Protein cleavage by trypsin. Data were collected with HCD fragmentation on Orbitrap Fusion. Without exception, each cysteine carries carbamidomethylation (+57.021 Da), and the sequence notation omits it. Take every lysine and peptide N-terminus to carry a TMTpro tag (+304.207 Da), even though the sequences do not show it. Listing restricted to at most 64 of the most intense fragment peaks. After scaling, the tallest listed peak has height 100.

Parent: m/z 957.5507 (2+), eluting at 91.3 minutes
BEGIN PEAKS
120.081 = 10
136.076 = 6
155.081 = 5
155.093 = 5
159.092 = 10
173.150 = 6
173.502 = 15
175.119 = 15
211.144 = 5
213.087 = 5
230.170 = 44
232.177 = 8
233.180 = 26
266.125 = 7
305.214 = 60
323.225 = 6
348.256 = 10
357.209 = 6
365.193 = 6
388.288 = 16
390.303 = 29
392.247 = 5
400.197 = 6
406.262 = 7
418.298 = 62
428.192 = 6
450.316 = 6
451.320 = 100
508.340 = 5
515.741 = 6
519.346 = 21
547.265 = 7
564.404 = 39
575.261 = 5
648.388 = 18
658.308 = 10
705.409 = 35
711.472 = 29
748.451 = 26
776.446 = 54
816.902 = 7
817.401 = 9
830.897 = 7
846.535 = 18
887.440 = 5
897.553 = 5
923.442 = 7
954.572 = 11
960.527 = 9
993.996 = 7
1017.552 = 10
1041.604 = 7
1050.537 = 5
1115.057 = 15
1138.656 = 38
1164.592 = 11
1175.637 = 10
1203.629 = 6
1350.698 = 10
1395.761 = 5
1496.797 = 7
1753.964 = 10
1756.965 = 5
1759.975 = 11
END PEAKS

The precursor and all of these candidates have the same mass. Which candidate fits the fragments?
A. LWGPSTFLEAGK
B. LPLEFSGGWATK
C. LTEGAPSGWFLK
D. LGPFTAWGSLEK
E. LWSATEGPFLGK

Option C. The b and y ion matches total 4 for A, 3 for B, 18 for C, 3 for D and 4 for E.

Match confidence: confident
Peak assignments: y1 (451.320), y2 (564.404), y3 (711.472), y4 (897.553), y5 (954.572), y6 (1041.604), y7 (1138.656), y10 (1395.761), y11 (1496.797), b1 (418.298), b2 (519.346), b3 (648.388), b4 (705.409), b5 (776.446), b7 (960.527), b8 (1017.552), b9 (1203.629), b10 (1350.698), a1 (390.303), a5 (748.451), a9 (1175.637), internal PSGW (428.192), internal PSGWF (575.261), F immonium (120.081), W immonium (159.092), intact tag (305.214)